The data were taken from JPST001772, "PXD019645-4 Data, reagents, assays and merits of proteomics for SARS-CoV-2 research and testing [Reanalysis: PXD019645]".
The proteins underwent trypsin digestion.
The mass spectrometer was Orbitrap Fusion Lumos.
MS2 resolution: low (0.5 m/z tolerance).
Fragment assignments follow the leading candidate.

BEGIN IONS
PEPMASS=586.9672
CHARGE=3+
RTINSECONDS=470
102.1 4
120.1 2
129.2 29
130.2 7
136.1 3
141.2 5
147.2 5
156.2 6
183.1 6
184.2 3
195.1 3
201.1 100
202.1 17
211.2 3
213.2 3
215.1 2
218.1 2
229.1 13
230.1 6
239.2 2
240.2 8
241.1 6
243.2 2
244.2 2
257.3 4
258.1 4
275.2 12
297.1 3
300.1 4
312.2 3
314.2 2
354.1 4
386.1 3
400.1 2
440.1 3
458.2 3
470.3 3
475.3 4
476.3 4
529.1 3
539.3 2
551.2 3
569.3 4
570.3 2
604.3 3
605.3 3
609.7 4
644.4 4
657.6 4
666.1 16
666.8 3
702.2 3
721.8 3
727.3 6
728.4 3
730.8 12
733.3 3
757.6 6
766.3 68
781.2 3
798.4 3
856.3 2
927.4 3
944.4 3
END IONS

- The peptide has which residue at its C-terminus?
  That is lysine (K).

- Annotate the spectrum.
  129.2 -> y1-18 | 147.2 -> y1 | 201.1 -> a2 | 229.1 -> b2 | 275.2 -> y2 | 300.1 -> b3 | 475.3 -> y4 | 604.3 -> y5 | 666.1 -> y11^2+ | 730.8 -> y12^2+ | 733.3 -> y6 | 766.3 -> y13^2+

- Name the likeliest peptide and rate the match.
  DIAELRQEAEEAEKK - 0.99